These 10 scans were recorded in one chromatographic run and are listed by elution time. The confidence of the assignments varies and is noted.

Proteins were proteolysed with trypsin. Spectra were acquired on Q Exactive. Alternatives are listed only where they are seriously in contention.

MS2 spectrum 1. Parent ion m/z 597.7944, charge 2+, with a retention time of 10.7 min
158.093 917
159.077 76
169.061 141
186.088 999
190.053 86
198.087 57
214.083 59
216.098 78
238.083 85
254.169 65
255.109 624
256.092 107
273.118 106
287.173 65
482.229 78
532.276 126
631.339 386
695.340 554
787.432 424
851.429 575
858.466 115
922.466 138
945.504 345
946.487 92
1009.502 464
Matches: {"NASAGVVNM(+15.99)TSK": "90%"}
Marked peaks: 158.093 [a2], 159.077 [int. AS], 169.061 [b2-NH3], 186.088 [b2], 198.087 [int. SAG-H2O], 216.098 [int. SAG], 255.109 [b3-H2O], 256.092 [b3-NH3], 273.118 [b3], 482.229 [y4], 532.276 [y5-CH4SO], 631.339 [y6-CH4SO], 695.340 [y6], 787.432 [y8-CH4SO], 851.429 [y8], 858.466 [y9-CH4SO], 922.466 [y9], 945.504 [y10-CH4SO], 1009.502 [y10]

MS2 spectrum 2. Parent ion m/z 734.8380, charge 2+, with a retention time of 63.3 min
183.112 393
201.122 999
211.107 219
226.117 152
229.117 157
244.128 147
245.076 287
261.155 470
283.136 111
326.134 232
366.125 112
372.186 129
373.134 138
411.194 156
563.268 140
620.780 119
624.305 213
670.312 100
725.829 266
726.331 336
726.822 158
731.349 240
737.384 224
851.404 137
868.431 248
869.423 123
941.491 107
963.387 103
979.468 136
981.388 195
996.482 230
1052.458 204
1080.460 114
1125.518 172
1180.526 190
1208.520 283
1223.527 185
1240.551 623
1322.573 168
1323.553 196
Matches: unassigned

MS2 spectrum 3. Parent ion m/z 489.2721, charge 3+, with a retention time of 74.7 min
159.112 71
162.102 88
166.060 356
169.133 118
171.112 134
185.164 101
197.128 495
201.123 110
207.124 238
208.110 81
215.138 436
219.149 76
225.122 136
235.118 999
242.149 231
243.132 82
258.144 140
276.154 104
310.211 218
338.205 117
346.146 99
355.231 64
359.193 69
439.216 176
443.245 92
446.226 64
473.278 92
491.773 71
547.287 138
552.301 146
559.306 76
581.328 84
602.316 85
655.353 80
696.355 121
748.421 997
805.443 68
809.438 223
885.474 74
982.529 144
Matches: {"ELLQPHPVLYEK": "99%"}
Marked peaks: 169.133 [int. PV-CO], 197.128 [int. PV], 207.124 [int. PH-CO], 215.138 [a2], 225.122 [b2-H2O], 235.118 [int. PH], 242.149 [int. LQ], 243.132 [b2], 258.144 [y2-H2O], 276.154 [y2], 310.211 [int. PVL], 338.205 [b3-H2O], 355.231 [int. LLQ], 439.216 [y3], 443.245 [y7^2], 491.773 [y8^2], 547.287 [y9-NH3^2], 552.301 [y4], 581.328 [b5], 602.316 [int. PVLYE], 748.421 [y6], 885.474 [y7], 982.529 [y8]

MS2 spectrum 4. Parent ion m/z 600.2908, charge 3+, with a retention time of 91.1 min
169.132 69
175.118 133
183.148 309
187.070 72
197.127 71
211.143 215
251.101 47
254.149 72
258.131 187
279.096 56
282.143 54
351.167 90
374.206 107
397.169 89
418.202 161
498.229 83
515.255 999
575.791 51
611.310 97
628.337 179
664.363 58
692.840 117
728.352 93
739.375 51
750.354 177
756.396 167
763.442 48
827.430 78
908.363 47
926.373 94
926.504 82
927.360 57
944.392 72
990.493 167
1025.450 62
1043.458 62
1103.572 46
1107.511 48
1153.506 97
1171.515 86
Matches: no peptide assigned

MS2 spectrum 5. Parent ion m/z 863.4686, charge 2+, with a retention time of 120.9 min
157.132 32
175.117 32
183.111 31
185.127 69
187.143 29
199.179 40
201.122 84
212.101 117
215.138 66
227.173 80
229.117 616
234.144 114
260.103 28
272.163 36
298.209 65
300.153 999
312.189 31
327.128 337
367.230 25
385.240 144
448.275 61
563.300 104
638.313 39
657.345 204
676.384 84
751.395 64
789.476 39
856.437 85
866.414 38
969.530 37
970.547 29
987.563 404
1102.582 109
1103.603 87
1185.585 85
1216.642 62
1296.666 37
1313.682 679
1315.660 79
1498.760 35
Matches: {"IIALETDIAQAQWPR as its M+1 isotope": "70%", "other": "30%"}
Marked peaks: 175.117 [y1], 199.179 [a2], 227.173 [b2], 298.209 [b3], 657.345 [y5], 856.437 [y7], 969.530 [y8], 1185.585 [y10], 1498.760 [y13]

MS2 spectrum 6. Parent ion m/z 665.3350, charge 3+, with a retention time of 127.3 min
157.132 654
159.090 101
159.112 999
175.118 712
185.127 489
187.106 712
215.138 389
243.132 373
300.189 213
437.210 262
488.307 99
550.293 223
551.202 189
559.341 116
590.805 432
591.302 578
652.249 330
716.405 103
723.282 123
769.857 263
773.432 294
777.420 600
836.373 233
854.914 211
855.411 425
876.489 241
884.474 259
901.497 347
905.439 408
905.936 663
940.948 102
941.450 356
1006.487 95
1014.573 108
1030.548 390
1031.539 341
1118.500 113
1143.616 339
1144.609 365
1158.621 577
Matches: {"LATGIENDPGQVINIFDR with a sodium ion in place of a proton (+21.982 Da) (unlocalised)": "90%"}
Marked peaks: 157.132 [a2], 175.118 [y1], 185.127 [b2], 437.210 [y3], 550.293 [y4], 769.857 [y13^2], 777.420 [y6], 836.373 [b8], 854.914 [y15^2], 855.411 [y15^2 13C], 876.489 [y7], 905.439 [y16^2], 905.936 [y16^2 13C], 940.948 [y17^2], 1118.500 [b11], 1158.621 [y10]

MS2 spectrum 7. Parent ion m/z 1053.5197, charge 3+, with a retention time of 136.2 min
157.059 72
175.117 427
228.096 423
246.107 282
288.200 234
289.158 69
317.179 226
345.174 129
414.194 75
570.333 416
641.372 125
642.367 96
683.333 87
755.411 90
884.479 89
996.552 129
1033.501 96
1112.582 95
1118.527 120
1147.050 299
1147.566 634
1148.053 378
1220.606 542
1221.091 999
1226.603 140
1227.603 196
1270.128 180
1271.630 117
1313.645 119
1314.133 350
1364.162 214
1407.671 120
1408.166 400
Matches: {"SSAVSTSVFGATGPQSVFSLDDIQNAPAINR + a sodium ion in place of a proton (+21.982 Da) (site open)": "40%", "other": "60%"}
Marked peaks: 157.059 [b2-H2O], 175.117 [y1], 228.096 [b3-H2O], 246.107 [b3], 289.158 [y2], 317.179 [a4], 345.174 [b4], 414.194 [b5-H2O], 570.333 [y5], 641.372 [y6], 755.411 [y7], 996.552 [y9], 1118.527 [y21^2], 1147.050 [y22^2], 1220.606 [y23^2], 1270.128 [y24^2], 1313.645 [y25^2], 1364.162 [y26^2], 1407.671 [y27^2]

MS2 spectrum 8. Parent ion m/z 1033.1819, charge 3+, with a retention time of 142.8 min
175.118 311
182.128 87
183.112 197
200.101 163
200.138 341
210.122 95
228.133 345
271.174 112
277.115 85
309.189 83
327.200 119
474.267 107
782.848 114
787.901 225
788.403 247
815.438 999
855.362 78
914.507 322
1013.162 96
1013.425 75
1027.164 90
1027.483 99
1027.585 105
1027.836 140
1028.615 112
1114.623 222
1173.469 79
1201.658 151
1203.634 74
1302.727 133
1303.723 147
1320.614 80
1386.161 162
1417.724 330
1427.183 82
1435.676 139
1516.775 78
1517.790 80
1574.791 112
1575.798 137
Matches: {"QVVNSQQTNEGLNFVDTSSLVPMIAIDR with a sodium ion in place of a proton (+21.982 Da); the site is not settled": "40%", "other": "60%"}
Marked peaks: 175.118 [y1], 200.138 [a2], 210.122 [b2-H2O], 228.133 [b2], 309.189 [b3-H2O], 327.200 [b3], 474.267 [y4], 815.438 [y7], 914.507 [y8], 1027.164 [p-H2O^3], 1027.483 [p-NH3^3], 1027.585 [y9], 1114.623 [y10], 1201.658 [y11], 1320.614 [b12], 1386.161 [y25^2], 1417.724 [y13], 1427.183 [y26-NH3^2], 1435.676 [y26^2], 1516.775 [y14], 1517.790 [y14 13C]

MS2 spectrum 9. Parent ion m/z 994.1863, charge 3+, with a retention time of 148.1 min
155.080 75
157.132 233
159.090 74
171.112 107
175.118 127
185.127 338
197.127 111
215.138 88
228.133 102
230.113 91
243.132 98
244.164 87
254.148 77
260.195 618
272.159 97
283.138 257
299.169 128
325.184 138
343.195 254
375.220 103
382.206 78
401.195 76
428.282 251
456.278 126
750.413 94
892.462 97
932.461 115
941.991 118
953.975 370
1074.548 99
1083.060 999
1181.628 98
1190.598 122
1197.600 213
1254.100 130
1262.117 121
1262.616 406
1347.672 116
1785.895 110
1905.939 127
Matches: {"LATGIENDPGQVINIFDRFENLFDLK as its M+2 isotope": "90%"}
Marked peaks: 155.080 [int. PG], 157.132 [a2], 171.112 [int. GI], 185.127 [b2], 215.138 [int. IE-CO], 228.133 [int. QV], 230.113 [int. ATG], 243.132 [int. IE], 254.148 [int. TGI-H2O], 260.195 [y2], 272.159 [int. TGI], 283.138 [int. PGQ], 325.184 [b4-H2O], 343.195 [b4], 375.220 [y3], 382.206 [int. PGQV], 428.282 [a5], 456.278 [b5], 892.462 [y14^2], 941.991 [y15^2], 1074.548 [y18-NH3^2], 1083.060 [y18^2], 1181.628 [y9], 1197.600 [y20^2], 1262.117 [y21^2], 1262.616 [y21^2 13C]

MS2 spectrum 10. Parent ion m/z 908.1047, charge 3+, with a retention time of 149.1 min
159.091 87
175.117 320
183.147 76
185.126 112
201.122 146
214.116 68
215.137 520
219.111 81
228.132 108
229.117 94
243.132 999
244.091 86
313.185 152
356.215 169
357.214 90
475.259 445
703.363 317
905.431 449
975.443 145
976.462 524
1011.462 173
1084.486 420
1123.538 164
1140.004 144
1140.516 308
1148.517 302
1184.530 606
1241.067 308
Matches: {"LELAQFAELEAFSQFASDLDQATR, carrying a sodium ion in place of a proton (+21.982 Da) at an undetermined site": "40%", "other": "60%"}
Marked peaks: 175.117 [y1], 185.126 [int. LA], 201.122 [int. DL-CO], 215.137 [a2], 219.111 [int. FA], 229.117 [int. DL], 243.132 [b2], 244.091 [int. DQ], 313.185 [int. LAQ], 356.215 [b3], 475.259 [y4], 703.363 [y6], 905.431 [y8], 975.443 [y17^2], 976.462 [y9], 1084.486 [y19^2], 1123.538 [y10], 1140.004 [y20-NH3^2], 1148.517 [y20^2]